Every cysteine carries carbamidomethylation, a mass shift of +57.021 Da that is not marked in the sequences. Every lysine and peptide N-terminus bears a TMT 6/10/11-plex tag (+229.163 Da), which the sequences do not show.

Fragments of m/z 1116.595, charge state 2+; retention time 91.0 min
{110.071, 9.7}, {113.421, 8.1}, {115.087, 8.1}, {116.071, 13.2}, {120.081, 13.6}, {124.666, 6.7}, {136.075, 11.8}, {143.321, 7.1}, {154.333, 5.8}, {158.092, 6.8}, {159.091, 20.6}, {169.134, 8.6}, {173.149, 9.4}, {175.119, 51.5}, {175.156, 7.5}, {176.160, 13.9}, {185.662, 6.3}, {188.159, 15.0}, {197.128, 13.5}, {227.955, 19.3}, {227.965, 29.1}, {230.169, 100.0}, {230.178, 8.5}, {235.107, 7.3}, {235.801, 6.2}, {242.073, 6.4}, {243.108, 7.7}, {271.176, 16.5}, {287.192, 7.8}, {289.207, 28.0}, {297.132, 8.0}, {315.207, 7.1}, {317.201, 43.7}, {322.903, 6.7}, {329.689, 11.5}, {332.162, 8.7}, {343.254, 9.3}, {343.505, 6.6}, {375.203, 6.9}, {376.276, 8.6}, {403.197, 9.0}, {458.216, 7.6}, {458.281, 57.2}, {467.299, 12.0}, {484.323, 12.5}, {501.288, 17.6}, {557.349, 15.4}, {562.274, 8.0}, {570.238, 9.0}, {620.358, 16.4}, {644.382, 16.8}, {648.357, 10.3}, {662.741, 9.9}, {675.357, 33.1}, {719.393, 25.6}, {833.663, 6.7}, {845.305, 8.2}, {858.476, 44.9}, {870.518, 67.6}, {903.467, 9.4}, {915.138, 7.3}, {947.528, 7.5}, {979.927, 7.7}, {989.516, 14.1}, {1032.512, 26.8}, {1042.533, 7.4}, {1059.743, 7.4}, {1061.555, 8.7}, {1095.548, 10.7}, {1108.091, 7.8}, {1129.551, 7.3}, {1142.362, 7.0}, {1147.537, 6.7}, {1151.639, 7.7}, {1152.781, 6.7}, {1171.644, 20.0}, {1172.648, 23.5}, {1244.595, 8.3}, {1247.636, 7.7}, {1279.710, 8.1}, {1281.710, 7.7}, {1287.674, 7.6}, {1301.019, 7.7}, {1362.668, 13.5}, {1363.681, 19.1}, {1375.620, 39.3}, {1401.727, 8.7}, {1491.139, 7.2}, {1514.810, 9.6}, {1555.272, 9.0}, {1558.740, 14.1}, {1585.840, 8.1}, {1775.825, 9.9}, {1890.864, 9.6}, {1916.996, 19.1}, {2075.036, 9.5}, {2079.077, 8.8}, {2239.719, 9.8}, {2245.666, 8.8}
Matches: {"SPSFALNDSVDWSLPVIR": "99%"}
Modifications: only the fixed ones | Chemical formula: C99[13C]4H159N24[15N]O30 | Calculated mass: 2231.1789 Da | Matched intensity: 39% | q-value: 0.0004 | Protein: Protein Obscurin (Obsc, A8DYP0) | Protein's organism: Drosophila melanogaster | Neutral mass: 2231.175 Da | Residues the ladder does not order: P2-S3, L6-D8, S9-V10, W12-L14, P15-I17
Assignments: cleaved tag at 230.169, y7 at 870.518, y1 at 175.119, b1 at 317.201, a1 at 289.207, b5 at 719.393, y10 M+1 at 1172.648, imm W at 159.091, y10 at 1171.644, b11 M+1 at 1363.681, b3 at 501.288, y2-NH3 at 271.176, a4 at 620.358, imm F at 120.081, b11 at 1362.668, y4 at 484.323, y4-NH3 at 467.299, b4 at 648.357, internal PSFA at 403.197, b8 at 1061.555, internal PSF at 332.162, parent-NH3^2 at 1108.091, b10 at 1247.636, y1-NH3 at 158.092

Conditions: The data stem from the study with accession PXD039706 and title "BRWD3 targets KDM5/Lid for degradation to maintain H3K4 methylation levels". Taxonomy: Drosophila melanogaster. Sample details: material: embryos; time: 18-24 h after egg laying; extract: anti-HA immunoprecipitation; mixed conditions: BRWD3-HA IP and Oregon-R control IP, 3 replicates each. Peptides were produced with trypsin as the protease. The spectra come from Orbitrap Fusion, and fragmentation was by HCD.